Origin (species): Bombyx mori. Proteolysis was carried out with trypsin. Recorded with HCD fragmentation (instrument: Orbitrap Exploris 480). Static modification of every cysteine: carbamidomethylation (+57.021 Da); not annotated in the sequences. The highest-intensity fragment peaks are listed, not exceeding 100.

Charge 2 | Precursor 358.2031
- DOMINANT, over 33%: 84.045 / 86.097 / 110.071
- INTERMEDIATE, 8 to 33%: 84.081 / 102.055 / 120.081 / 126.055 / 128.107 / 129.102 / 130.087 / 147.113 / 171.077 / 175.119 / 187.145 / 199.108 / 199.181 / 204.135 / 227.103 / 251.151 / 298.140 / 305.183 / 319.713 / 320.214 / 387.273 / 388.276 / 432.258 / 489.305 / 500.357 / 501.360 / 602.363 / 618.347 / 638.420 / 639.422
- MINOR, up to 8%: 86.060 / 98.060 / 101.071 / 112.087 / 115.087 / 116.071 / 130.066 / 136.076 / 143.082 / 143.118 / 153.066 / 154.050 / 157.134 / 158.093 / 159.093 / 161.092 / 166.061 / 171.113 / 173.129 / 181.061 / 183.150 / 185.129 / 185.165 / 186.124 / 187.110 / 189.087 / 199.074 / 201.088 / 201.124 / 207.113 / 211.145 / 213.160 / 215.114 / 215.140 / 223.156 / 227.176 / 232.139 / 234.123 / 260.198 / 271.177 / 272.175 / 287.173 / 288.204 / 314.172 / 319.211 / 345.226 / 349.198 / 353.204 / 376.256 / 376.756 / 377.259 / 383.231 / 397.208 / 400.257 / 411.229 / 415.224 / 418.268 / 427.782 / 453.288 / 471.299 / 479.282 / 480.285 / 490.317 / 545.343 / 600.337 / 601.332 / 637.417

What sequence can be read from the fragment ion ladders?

From precursor m/z 358.2031 and charge 2+, the neutral mass comes to 714.392 Da.

y series, read from the C-terminus, starting from water plus a proton (19.018):
y1 147.113: +128.095 = K
y2 204.135: +57.022 = G
y3 305.183: +101.048 = T
y4 418.268: +113.085 = L/I
y5 489.305: +71.037 = A
y6 618.347: +129.042 = E
Last y ion to MH+: 97.05 = P

b ions read from the N-terminal end; the starting point is a proton (1.007):
b2 227.103: +226.096 = possibly E + P
b3 298.140: +71.037 = A
b4 411.229: +113.089 = L/I
Gap between the last b ion and the whole peptide (MH+, less water): 286.16 = an unresolved gap

The peptide that matches is PEALTGK, with a calculated mass of 714.391 Da. The mass differences alone cannot distinguish L from I.

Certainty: 0.99
Peaks accounted for:
* 86.097 = L/I immonium
* 84.045 = E-18 immonium
* 199.108 = a2
* 305.183 = y3
* 129.102 = y1-18
* 618.347 = y6
* 84.081 = K-17 immonium
* 147.113 = y1
* 489.305 = y5
* 204.135 = y2
* 227.103 = b2
* 298.140 = b3
* 130.087 = y1-17
* 102.055 = E immonium
* 418.268 = y4
* 600.337 = y6-18
* 186.124 = y2-18
* 201.124 = y4-17(2+)
* 314.172 = int(EAL)
* 383.231 = a4
* 287.173 = y3-18
* 411.229 = b4
* 187.110 = y2-17
* 349.198 = precursor-18(2+)
* 400.257 = y4-18